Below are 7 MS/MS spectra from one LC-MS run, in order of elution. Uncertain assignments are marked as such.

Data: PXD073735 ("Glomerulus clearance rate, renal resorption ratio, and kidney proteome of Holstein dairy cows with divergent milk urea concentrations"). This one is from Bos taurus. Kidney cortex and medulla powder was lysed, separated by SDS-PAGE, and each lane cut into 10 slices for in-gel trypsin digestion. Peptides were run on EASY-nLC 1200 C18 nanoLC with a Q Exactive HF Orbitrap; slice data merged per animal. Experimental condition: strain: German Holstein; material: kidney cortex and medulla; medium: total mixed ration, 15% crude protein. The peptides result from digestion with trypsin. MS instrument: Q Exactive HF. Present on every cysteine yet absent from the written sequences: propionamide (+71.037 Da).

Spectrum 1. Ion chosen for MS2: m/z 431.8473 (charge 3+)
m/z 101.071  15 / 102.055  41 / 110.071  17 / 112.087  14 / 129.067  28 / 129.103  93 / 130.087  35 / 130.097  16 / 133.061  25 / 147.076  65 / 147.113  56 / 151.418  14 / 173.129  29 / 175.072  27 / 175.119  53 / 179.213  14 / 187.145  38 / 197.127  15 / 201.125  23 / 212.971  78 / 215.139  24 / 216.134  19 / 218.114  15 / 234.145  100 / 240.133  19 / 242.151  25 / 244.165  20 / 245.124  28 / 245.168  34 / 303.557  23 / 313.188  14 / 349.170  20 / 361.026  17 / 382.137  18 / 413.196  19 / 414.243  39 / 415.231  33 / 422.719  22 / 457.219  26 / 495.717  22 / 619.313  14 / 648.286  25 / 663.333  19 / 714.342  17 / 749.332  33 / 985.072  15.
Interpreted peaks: 102.055 [imm E] | 110.071 [imm H] | 129.103 [y_1-18] | 130.087 [y_1-17] | 147.076 [a_2] | 147.113 [y_1] | 175.072 [b_2] | 216.134 [y_2-18] | 234.145 [y_2] | 349.170 [y_3] | 382.137 [internal-HED] | 495.717 [y_8^2] | 714.342 [y_6]
Call: SSEM[+15.9949]EVHEDSK
Posterior probability: 90%
PTMs: oxidation on M4; Cleavages seen: 6 of 10; Residues the ladder does not order: M4-E5, V6-E8

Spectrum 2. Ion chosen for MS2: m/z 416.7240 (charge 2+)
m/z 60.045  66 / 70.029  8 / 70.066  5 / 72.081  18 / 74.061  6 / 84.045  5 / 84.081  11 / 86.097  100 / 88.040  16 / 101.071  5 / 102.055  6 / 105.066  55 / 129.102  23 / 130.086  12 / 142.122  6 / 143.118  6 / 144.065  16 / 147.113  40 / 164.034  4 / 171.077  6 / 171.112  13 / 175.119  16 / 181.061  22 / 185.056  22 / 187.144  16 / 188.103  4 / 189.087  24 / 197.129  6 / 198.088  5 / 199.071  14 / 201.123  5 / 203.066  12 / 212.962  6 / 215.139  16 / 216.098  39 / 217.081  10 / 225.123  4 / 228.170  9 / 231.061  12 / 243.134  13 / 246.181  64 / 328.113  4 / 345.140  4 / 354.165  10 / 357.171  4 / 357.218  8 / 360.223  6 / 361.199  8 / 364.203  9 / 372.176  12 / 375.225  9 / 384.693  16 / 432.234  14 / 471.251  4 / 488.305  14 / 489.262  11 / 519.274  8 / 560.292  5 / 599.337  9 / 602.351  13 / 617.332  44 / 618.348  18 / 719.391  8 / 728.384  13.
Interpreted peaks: 60.045 [a_1] | 72.081 [imm V] | 84.045 [imm E-18] | 84.081 [imm K-17] | 86.097 [imm L/I] | 101.071 [imm Q] | 102.055 [imm E] | 129.102 [y_1-18] | 130.086 [y_1-17] | 147.113 [y_1] | 188.103 [a_2] | 198.088 [b_2-18] | 199.071 [b_2-17] | 215.139 [internal-EL-28] | 216.098 [b_2] | 225.123 [internal-EL-18] | 228.170 [y_2-18] | 243.134 [internal-EL] | 246.181 [y_2] | 328.113 [b_3-17] | 345.140 [b_3] | 354.165 [internal-ELE-18] | 364.203 [y_6-18^2] | 372.176 [internal-ELE] | 375.225 [y_3] | 488.305 [y_4] | 599.337 [y_5-18] | 728.384 [y_6-17]
Call: SQELEVK
Posterior probability: 80%
Not ruled out: something unlisted 20%

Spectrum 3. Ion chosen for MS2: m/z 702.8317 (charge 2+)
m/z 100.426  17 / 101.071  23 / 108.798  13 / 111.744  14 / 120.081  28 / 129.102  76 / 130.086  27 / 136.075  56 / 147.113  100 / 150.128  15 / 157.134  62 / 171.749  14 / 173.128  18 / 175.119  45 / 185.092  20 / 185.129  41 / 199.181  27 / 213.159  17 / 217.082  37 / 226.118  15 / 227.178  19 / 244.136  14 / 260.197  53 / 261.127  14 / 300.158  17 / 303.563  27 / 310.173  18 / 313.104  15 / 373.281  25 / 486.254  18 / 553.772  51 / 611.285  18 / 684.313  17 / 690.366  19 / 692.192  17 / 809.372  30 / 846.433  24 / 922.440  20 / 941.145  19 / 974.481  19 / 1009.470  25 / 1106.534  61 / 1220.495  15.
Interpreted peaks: no assignments
Call: none found

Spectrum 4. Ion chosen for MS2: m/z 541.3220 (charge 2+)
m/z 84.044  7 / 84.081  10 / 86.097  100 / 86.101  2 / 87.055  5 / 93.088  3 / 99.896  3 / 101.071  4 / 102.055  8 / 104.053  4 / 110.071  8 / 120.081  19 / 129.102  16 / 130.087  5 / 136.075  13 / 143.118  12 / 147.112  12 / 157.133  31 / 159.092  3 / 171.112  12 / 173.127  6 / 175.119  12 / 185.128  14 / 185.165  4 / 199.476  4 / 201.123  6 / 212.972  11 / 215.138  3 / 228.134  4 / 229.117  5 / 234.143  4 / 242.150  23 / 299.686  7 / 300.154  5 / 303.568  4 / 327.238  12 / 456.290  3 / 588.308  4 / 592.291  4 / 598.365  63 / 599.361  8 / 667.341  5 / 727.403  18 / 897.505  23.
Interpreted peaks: 84.044 [imm E-18] | 86.097 [imm L/I] | 102.055 [imm E] | 143.118 [internal-LG-28] | 157.133 [a_2] | 171.112 [internal-LG] | 175.119 [y_1] | 185.128 [b_2] | 242.150 [b_3] | 299.686 [y_6^2] | 300.154 [internal-GLE] | 598.365 [y_6] | 727.403 [y_7] | 897.505 [y_9]
Call: ALGLEPAALAR
Posterior probability: 70%
Not ruled out: something unlisted 30%

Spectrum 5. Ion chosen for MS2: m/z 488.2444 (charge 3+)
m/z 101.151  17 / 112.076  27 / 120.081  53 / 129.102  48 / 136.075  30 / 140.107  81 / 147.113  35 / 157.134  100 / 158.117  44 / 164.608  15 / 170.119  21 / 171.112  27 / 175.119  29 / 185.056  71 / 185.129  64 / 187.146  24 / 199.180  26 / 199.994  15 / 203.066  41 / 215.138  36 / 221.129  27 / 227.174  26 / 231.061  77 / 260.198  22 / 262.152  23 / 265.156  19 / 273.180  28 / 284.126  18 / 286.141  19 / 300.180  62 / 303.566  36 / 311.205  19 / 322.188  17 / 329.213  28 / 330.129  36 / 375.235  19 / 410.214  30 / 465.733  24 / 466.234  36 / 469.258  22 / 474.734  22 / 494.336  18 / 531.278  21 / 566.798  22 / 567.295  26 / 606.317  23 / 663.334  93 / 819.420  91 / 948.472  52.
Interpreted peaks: 120.081 [imm F] | 175.119 [y_1] | 203.066 [a_2] | 231.061 [b_2] | 286.141 [internal-DVA] | 322.188 [y_2] | 330.129 [b_3] | 410.214 [y_7^2] | 465.733 [y_8-18^2] | 466.234 [y_8-18^2 13C] | 469.258 [y_3] | 474.734 [y_8^2] | 531.278 [y_9^2] | 566.798 [y_10^2] | 567.295 [y_10^2 13C] | 606.317 [y_4] | 663.334 [y_5] | 819.420 [y_7] | 948.472 [y_8]
Call: DDVALEGVGHFFR via the M+1 peak
Posterior probability: 90%
PTMs: none; Cleavages seen: 10 of 12; Residues the ladder does not order: G7-V8

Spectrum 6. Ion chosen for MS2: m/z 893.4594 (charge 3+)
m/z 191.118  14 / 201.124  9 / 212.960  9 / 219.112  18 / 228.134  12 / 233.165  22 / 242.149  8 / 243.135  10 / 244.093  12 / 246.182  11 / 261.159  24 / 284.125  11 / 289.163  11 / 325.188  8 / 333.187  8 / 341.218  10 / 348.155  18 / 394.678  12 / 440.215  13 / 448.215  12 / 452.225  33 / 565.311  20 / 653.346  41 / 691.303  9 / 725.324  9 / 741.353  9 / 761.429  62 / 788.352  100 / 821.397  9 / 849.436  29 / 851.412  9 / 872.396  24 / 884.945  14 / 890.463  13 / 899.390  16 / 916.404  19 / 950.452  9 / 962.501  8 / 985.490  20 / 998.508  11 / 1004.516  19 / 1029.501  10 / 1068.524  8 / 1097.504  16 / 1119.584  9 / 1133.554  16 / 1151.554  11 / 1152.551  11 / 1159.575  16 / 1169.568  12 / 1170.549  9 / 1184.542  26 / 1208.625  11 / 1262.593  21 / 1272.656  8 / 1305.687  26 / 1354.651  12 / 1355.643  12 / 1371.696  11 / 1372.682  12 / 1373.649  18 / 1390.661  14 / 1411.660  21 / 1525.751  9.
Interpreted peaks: no assignments
Call: unidentified

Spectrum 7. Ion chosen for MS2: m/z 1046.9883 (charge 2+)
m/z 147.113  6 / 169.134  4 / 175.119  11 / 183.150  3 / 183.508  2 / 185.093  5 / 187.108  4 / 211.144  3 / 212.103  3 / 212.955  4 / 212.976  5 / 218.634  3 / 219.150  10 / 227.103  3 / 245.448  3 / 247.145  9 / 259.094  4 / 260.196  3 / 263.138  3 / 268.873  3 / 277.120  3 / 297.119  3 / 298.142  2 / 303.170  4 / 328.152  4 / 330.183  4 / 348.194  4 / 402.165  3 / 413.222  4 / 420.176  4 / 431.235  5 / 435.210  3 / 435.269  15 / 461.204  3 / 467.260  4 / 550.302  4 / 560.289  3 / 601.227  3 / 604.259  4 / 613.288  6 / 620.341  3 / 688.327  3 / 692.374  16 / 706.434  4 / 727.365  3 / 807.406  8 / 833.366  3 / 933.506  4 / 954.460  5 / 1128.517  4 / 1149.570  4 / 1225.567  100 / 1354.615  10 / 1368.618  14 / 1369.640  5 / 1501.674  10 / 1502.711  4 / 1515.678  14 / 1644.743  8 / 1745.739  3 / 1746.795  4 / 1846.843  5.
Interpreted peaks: no assignments
Call: unidentified